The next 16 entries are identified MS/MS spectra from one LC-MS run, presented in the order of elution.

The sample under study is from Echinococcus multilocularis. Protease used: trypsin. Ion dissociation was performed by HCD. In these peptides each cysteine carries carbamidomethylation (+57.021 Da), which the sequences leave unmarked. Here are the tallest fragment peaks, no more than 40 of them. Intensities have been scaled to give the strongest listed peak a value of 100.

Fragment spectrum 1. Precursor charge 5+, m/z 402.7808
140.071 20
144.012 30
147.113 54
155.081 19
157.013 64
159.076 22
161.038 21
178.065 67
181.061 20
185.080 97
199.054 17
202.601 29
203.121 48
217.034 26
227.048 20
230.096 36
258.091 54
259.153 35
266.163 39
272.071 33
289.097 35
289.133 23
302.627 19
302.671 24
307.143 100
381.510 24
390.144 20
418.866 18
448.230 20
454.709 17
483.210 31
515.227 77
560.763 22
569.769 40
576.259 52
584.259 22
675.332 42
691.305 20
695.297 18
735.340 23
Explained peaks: 147.113 = y1 +K | 307.143 = y2 +C | 202.601 = y3^2 +P | 691.305 = y6 +GTE | 569.769 = y11^2 | 289.097 = b2 +CQ | 390.144 = b3 +T | 289.133 = y2-18 | 515.227 = y4-18 | 560.763 = y11-18^2 | 272.071 = b2-17 | 448.230 = internal-PGVGH | 483.210 = internal-GCHK
First choice: CQTGCHKPGVGHGTEPCK
Probability: 0.90
Mass error: +0.5 ppm; Explained intensity: 36%

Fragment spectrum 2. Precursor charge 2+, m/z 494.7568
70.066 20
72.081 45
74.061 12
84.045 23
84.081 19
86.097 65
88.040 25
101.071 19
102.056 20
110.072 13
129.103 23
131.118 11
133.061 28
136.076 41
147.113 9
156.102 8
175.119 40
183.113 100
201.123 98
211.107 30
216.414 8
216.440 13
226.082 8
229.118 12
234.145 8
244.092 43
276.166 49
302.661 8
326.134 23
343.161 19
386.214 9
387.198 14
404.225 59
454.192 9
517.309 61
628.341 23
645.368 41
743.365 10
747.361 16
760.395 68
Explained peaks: 175.119 = y1 +R | 276.166 = y2 +T | 404.225 = y3 +Q | 517.309 = y4 +L | 645.368 = y5 +Q | 760.395 = y6 +D | 229.118 = b2 +EV | 386.214 = y3-18 | 387.198 = y3-17 | 628.341 = y5-17 | 743.365 = y6-17 | 211.107 = b2-18 | 326.134 = b3-18 | 454.192 = b4-18 | 102.056 = a1 | 201.123 = a2 | 244.092 = internal-DQ | 343.161 = internal-VDQ | 72.081 = V immonium | 74.061 = T immonium | 84.045 = E-18 immonium | 86.097 = L/I immonium | 88.040 = D immonium | 101.071 = Q immonium
First choice: EVDQLQTR
Probability: 0.99
Mass error: +0.5 ppm; Explained intensity: 71%

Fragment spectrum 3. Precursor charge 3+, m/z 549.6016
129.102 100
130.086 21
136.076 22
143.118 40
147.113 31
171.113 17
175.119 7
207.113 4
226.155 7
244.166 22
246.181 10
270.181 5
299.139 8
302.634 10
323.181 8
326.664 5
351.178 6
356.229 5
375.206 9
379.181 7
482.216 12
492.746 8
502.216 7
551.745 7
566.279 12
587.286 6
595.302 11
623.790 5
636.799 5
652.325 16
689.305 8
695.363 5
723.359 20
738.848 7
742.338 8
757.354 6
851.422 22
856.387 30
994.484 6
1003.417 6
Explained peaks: 147.113 = y1 +K | 244.166 = y2 +P | 375.206 = y3 +M | 587.286 = y5 +PD | 994.484 = y9 | 566.279 = y10^2 +H | 623.790 = y11^2 +D | 689.305 = y12^2 +M | 738.848 = y13^2 +V | 171.113 = b2 +GL | 270.181 = b3 +V | 636.799 = b12^2 | 129.102 = y1-18 | 130.086 = y1-17 | 226.155 = y2-18 | 742.338 = b14-17^2 | 143.118 = a2
First choice: GLVMDHGGRHPDMPK
Probability: 0.99
Mass error: +0.8 ppm; Explained intensity: 56%

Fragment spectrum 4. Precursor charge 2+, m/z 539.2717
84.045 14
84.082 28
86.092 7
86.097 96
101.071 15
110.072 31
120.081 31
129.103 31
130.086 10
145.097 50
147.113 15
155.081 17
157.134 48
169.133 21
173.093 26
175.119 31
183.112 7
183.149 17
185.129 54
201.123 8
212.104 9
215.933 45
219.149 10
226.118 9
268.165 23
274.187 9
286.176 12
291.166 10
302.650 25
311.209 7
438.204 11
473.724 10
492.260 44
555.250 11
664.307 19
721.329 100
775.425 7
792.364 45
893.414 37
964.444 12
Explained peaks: 175.119 = y1 +R | 274.187 = y2 +V | 492.260 = y4 +SM | 664.307 = y6 +GD | 721.329 = y7 +G | 792.364 = y8 +A | 893.414 = y9 +T | 964.444 = y10 +A | 185.129 = b2 +LA | 286.176 = b3 +T | 438.204 = y9-18^2 | 473.724 = y10-18^2 | 268.165 = b3-18 | 157.134 = a2 | 145.097 = internal-AT-28 | 155.081 = internal-AT-18 | 173.093 = internal-AT | 86.097 = L/I immonium
First choice: LATAGGDSMVR
Probability: 0.99
Mass error: +0.4 ppm; Explained intensity: 64%

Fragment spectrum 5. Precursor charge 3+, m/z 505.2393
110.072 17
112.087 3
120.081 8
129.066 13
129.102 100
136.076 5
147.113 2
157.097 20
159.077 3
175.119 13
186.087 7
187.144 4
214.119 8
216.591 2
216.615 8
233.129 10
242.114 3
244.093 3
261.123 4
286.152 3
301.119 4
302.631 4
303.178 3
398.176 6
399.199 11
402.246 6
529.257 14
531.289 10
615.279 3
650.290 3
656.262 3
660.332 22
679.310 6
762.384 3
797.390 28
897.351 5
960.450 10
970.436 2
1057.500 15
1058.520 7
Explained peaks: 175.119 = y1 +R | 303.178 = y2 +Q | 402.246 = y3 +V | 531.289 = y4 +E | 660.332 = y5 +E | 797.390 = y6 +H | 399.199 = y6^2 | 960.450 = y7 +Y | 1057.500 = y8 +P | 529.257 = y8^2 | 615.279 = y10^2 +GD | 679.310 = y12^2 +GA | 157.097 = b2 +GV | 214.119 = b3 +G | 286.152 = y2-17 | 129.102 = a2 | 129.066 = internal-GA | 186.087 = internal-GAG | 233.129 = internal-PY-28 | 244.093 = internal-AGD | 261.123 = internal-PY | 110.072 = H immonium | 112.087 = R-17 immonium | 136.076 = Y immonium
First choice: GVGAGDPYHEEVQR
Probability: 0.99
Mass error: +0.2 ppm; Explained intensity: 83%

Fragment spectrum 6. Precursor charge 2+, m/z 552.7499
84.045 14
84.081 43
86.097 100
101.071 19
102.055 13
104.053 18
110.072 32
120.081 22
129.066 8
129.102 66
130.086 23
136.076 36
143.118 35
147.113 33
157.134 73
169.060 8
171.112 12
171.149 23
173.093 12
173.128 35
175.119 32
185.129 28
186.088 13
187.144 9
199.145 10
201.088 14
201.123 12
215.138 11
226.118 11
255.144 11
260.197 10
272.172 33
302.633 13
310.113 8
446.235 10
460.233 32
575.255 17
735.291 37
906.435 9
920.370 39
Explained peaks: 175.119 = y1 +R | 272.172 = y2 +P | 460.233 = y4 +GM | 575.255 = y5 +D | 735.291 = y6 +C | 920.370 = y8 +GQ | 185.129 = b2 +AL | 255.144 = y2-17 | 157.134 = a2 | 143.118 = internal-LG-28 | 171.112 = internal-LG | 186.088 = internal-GQ | 84.045 = Q-17 immonium | 86.097 = L/I immonium | 101.071 = Q immonium | 104.053 = M immonium
First choice: ALGQCDGMPR
Probability: 0.99
Mass error: +0.0 ppm; Explained intensity: 52%

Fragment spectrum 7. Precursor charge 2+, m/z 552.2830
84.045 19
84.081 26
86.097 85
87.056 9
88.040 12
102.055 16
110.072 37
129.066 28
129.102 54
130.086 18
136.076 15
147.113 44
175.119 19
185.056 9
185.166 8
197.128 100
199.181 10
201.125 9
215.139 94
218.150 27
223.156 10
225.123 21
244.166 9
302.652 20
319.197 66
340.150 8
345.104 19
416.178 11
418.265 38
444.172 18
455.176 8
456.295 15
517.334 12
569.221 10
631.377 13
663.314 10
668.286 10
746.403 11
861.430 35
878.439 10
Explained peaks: 147.113 = y1 +K | 218.150 = y2 +A | 319.197 = y3 +T | 418.265 = y4 +V | 517.334 = y5 +V | 631.377 = y6 +N | 746.403 = y7 +D | 861.430 = y8 +D | 129.102 = y1-18 | 130.086 = y1-17 | 201.125 = y2-17 | 225.123 = b2-18 | 340.150 = b3-18 | 455.176 = b4-18 | 569.221 = b5-18 | 668.286 = b6-18 | 102.055 = a1 | 215.139 = a2 | 345.104 = internal-DDN | 444.172 = internal-DDNV | 84.045 = E-18 immonium | 84.081 = K-17 immonium | 86.097 = L/I immonium | 87.056 = N immonium | 88.040 = D immonium
First choice: EIDDNVVTAK
Probability: 0.99
Mass error: +0.8 ppm; Explained intensity: 69%

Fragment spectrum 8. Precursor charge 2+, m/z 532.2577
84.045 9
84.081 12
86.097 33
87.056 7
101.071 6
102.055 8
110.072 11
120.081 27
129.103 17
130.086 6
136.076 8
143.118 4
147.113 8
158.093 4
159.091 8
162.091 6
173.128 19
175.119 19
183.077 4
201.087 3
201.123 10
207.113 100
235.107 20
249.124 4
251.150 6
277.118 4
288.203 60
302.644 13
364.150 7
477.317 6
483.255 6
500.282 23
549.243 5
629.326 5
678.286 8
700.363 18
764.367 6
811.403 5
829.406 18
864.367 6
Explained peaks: 175.119 = y1 +R | 288.203 = y2 +L | 500.282 = y4 +PD | 629.326 = y5 +E | 700.363 = y6 +A | 829.406 = y7 +E | 235.107 = b2 +SF | 364.150 = b3 +E | 158.093 = y1-17 | 483.255 = y4-17 | 811.403 = y7-18 | 207.113 = a2 | 183.077 = internal-EA-18 | 201.087 = internal-EA | 249.124 = internal-FE-28 | 277.118 = internal-FE | 84.045 = E-18 immonium | 86.097 = L/I immonium | 102.055 = E immonium | 120.081 = F immonium
First choice: SFEAEPDLR
Probability: 0.99
Mass error: +2.5 ppm; Explained intensity: 69%

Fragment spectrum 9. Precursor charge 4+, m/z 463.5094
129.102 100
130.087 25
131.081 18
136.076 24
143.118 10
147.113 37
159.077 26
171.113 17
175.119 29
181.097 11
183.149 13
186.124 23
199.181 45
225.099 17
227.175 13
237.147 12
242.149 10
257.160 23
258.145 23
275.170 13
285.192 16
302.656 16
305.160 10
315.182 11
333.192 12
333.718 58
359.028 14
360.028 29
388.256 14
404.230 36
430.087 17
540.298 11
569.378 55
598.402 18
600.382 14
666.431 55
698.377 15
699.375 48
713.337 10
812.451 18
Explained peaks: 147.113 = y1 +K | 275.170 = y2 +Q | 388.256 = y3 +L | 598.402 = y5 +PL | 540.298 = y9^2 | 257.160 = b3 +AGK | 404.230 = b4 +F | 129.102 = y1-18 | 130.087 = y1-17 | 258.145 = y2-17 | 333.192 = internal-GKF
First choice: AGKFPTAVSHQEPLLQK
Probability: 0.90
Mass error: +1.9 ppm; Explained intensity: 32%

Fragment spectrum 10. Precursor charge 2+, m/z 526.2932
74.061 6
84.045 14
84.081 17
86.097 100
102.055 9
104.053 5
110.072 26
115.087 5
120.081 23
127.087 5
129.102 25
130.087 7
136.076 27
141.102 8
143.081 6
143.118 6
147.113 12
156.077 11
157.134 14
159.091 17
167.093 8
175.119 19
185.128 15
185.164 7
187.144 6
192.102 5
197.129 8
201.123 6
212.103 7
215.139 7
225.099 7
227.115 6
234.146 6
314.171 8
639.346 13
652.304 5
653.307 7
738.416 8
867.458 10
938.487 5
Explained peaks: 175.119 = y1 +R | 639.346 = y5 | 738.416 = y6 +V | 867.458 = y7 +E | 938.487 = y8 +A | 185.128 = b2 +IA | 314.171 = b3 +E | 157.134 = a2 | 187.144 = internal-LT-28 | 197.129 = internal-LT-18 | 215.139 = internal-LT | 74.061 = T immonium | 84.045 = E-18 immonium | 86.097 = L/I immonium | 102.055 = E immonium | 136.076 = Y immonium
First choice: IAEVLTYSR
Probability: 0.99
Mass error: +0.8 ppm; Explained intensity: 53%

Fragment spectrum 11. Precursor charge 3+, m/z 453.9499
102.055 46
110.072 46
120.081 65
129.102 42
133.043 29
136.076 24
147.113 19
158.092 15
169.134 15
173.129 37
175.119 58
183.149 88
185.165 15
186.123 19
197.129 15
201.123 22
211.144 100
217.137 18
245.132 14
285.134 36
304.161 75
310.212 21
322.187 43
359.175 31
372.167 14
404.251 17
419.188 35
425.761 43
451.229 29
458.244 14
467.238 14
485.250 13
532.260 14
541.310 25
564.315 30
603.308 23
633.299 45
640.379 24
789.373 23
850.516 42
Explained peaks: 147.113 = y1 +K | 404.251 = y4 +GLS | 541.310 = y5 +H | 640.379 = y6 +V | 850.516 = y8 +PI | 425.761 = y8^2 | 201.123 = b2 +LS | 129.102 = y1-18 | 173.129 = a2 | 310.212 = internal-PLV | 110.072 = H immonium
First choice: LSPLVPIVHGLSK
Probability: 0.99
Mass error: -0.5 ppm; Explained intensity: 26%
Likely interfering peptide: IMNVIGEAIDER (3+), giving 175.119 = y1 | 245.132 = b2 | 304.161 = y2 | 359.175 = b3 | 419.188 = y3 | 458.244 = b4 | 603.308 = y5 | 789.373 = y7

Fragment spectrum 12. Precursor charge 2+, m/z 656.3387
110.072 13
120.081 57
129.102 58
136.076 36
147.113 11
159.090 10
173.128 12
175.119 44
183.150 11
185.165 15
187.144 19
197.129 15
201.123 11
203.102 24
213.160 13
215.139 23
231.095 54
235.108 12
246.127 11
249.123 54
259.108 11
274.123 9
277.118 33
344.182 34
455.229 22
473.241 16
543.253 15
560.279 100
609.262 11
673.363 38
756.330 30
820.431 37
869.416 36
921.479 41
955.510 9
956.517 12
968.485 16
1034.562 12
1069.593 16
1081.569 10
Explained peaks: 175.119 = y1 +R | 609.262 = y5 | 756.330 = y6 +F | 869.416 = y7 +I | 968.485 = y8 +V | 1081.569 = y9 +L | 231.095 = b2 +TE | 344.182 = b3 +L | 203.102 = a2 | 120.081 = F immonium
First choice: TELVIFMTSDR
Probability: 0.90
Mass error: +6.7 ppm; Explained intensity: 31%
Likely interfering peptide: EFLTFLPSSNR (2+), giving 277.118 = b2 | 560.279 = y5 | 673.363 = y6 | 820.431 = y7 | 921.479 = y8 | 1034.562 = y9

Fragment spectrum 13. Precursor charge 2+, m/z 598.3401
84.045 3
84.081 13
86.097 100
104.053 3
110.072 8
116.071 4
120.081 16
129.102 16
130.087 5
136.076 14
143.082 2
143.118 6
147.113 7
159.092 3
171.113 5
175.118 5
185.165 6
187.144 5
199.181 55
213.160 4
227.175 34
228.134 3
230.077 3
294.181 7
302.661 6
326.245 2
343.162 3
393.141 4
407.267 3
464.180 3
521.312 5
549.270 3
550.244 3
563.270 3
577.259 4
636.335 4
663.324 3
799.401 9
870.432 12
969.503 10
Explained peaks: 147.113 = y1 +K | 294.181 = y2 +F | 407.267 = y3 +L | 521.312 = y4 +N | 636.335 = y5 +D | 799.401 = y6 +Y | 870.432 = y7 +A | 969.503 = y8 +V | 227.175 = b2 +IL | 326.245 = b3 +V | 129.102 = y1-18 | 130.087 = y1-17 | 199.181 = a2 | 143.118 = internal-VA-28 | 171.113 = internal-VA | 185.165 = internal-LV-28 | 213.160 = internal-LV | 228.134 = internal-NL | 230.077 = internal-DN | 343.162 = internal-DNL | 393.141 = internal-YDN | 464.180 = internal-AYDN | 84.081 = K-17 immonium | 86.097 = L/I immonium | 120.081 = F immonium | 136.076 = Y immonium
First choice: ILVAYDNLFK
Probability: 0.99
Mass error: +0.7 ppm; Explained intensity: 86%

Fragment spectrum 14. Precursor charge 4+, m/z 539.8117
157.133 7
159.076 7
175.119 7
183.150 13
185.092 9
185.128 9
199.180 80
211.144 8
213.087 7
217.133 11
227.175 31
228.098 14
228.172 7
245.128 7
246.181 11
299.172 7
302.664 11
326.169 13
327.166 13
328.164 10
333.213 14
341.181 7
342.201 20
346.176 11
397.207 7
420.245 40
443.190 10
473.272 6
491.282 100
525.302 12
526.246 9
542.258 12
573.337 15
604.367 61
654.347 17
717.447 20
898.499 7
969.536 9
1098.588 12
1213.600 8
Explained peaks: 246.181 = y2 +VK | 333.213 = y3 +S | 420.245 = y4 +S | 491.282 = y5 +A | 604.367 = y6 +I | 717.447 = y7 +L | 227.175 = b2 +II | 342.201 = b3 +D | 228.172 = y2-18 | 473.272 = y5-18 | 199.180 = a2 | 157.133 = internal-IA-28 | 159.076 = internal-AS | 183.150 = internal-PI-28 | 185.092 = internal-DP-28 | 185.128 = internal-IA | 211.144 = internal-PI | 213.087 = internal-DP | 217.133 = internal-PF-28 | 245.128 = internal-PF | 326.169 = internal-IDP | 328.164 = internal-PFT-18 | 346.176 = internal-PFT | 397.207 = internal-PIDA | 573.337 = internal-PFTVK
First choice: IIDPFTVKPIDAELIASSVK
Probability: 0.90
Mass error: +1.7 ppm; Explained intensity: 77%

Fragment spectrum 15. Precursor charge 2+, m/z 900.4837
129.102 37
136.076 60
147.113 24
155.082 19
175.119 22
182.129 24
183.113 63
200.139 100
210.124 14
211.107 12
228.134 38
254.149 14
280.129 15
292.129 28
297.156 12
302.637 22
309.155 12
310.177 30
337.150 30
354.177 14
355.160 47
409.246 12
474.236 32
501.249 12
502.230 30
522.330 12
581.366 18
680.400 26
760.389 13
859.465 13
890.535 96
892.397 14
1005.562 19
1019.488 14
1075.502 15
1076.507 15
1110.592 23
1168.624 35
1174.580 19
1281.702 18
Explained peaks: 147.113 = y1 +K | 310.177 = y2 +Y | 409.246 = y3 +V | 522.330 = y4 +L | 680.400 = y6 +GT | 890.535 = y8 +PL | 1005.562 = y9 +D | 1168.624 = y10 +Y | 1281.702 = y11 +I | 228.134 = b2 +QV | 129.102 = y1-18 | 210.124 = b2-18 | 211.107 = b2-17 | 297.156 = b3-18 | 354.177 = b4-18 | 355.160 = b4-17 | 501.249 = b5-18 | 502.230 = b5-17 | 200.139 = a2 | 292.129 = internal-SGF | 581.366 = internal-PLGTLV | 136.076 = Y immonium
First choice: QVSGFIYDPLGTLVYK
Probability: 0.99
Mass error: +1.3 ppm; Explained intensity: 65%

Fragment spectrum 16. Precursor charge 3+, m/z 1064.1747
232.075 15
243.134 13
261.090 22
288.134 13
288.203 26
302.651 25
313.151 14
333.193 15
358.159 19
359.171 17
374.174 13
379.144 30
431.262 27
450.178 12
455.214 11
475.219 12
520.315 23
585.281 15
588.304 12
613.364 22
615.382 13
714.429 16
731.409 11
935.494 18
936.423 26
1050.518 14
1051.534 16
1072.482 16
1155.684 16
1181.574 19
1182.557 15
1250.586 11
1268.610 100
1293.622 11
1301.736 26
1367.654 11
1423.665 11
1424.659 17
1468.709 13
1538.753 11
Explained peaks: 333.193 = y2 +WK | 585.281 = y4 +HD | 1072.482 = y8 | 1268.610 = y10 +PV | 1367.654 = y11 +V | 1468.709 = y12 +T | 379.144 = b3 +FAC | 450.178 = b4 +A | 1250.586 = y10-18 | 358.159 = internal-LDE
First choice: FACAMGSQAVLDEITQTVPVMLQDHDWK
Probability: 0.90
Mass error: +2.8 ppm; Explained intensity: 32%